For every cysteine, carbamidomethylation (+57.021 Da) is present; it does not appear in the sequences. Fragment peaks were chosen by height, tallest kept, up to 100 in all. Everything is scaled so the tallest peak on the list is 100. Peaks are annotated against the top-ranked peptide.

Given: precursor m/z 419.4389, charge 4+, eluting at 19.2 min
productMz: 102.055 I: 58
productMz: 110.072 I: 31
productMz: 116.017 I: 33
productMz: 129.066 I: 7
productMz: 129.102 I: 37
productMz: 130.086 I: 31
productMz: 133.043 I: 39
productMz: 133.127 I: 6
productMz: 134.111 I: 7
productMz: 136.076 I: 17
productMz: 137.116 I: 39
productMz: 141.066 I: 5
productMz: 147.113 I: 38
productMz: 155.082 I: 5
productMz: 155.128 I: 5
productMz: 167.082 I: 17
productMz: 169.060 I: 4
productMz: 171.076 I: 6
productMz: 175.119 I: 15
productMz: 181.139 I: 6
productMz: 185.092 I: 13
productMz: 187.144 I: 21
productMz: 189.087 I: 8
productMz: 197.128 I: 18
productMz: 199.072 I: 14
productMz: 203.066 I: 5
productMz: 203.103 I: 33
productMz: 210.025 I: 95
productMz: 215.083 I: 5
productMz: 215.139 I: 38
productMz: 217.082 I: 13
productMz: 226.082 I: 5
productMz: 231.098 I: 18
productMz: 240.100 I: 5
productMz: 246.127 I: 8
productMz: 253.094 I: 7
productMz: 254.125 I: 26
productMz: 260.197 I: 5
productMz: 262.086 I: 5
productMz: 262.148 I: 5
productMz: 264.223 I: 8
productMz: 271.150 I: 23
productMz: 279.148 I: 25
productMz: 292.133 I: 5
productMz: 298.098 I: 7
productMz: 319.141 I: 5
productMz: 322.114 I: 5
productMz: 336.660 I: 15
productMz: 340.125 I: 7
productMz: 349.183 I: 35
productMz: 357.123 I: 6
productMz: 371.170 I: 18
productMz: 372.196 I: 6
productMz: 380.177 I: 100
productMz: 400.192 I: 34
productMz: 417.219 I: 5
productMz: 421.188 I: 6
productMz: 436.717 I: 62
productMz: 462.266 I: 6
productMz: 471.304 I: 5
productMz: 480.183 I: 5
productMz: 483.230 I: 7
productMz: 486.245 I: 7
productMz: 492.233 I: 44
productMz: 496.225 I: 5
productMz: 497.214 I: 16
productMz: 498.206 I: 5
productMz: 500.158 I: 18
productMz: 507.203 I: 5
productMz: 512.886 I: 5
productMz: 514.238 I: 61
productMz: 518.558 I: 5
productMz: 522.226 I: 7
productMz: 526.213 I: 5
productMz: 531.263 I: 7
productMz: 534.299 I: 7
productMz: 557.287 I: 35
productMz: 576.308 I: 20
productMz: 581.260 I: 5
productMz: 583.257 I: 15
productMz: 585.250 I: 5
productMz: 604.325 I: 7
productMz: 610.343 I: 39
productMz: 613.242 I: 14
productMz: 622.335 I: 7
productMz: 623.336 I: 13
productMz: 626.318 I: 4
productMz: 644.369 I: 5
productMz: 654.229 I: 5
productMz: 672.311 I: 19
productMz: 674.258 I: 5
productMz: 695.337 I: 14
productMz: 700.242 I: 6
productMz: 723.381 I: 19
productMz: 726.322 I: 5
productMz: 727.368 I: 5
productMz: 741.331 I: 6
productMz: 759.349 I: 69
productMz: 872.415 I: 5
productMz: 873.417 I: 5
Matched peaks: 102.06 = E immonium, 110.07 = H immonium, 129.10 = y(1)-H2O, 130.09 = y(1)-NH3, 133.04 = C(cam) immonium, 147.11 = y(1), 203.07 = int(SD), 253.09 = int(DH), 254.13 = b(2)-NH3, 260.20 = y(2), 271.15 = b(2), 279.15 = y(4)^2, 298.10 = int(HC), 322.11 = int(SDH-H2O), 336.66 = y(5)^2, 340.13 = int(SDH), 371.17 = y(6)-H2O^2, 372.20 = a(3), 380.18 = y(6)^2, 400.19 = b(3), 436.72 = y(7)^2, 486.25 = a(4), 492.23 = y(8)-H2O^2, 496.23 = b(4)-H2O, 497.21 = b(4)-NH3, 500.16 = int(SDHC), 514.24 = b(4), 557.29 = y(4), 581.26 = y(9)^2, 672.31 = y(5), 674.26 = b(5), 741.33 = y(6)-H2O, 759.35 = y(6), 872.42 = y(7), 873.42 = y(7)+i
Top candidate: NRENCELSDHCIK - 0.99
PTMs: only the fixed ones
Formula: C65H107N23O25S2
Calculated mass: 1673.7250 Da
Mass error: +0.9 ppm
Share of listed intensity explained: 53%
Protein: Nucleolar protein 8 (NOL8, Q76FK4)
Observed mass: 1673.726 Da
Residues whose order the peaks leave open: N1-R2, H10-C11

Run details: The sample was obtained from Homo sapiens. Sample conditions: extract: whole proteome; method: triplex SILAC (light/medium/heavy), basic reversed-phase fractionation, Q Exactive; silac mix: light DMSO, medium lenalidomide 1 uM, heavy lenalidomide 10 uM; fraction: 08. Proteolysis was carried out with trypsin. Precursors were fragmented using HCD.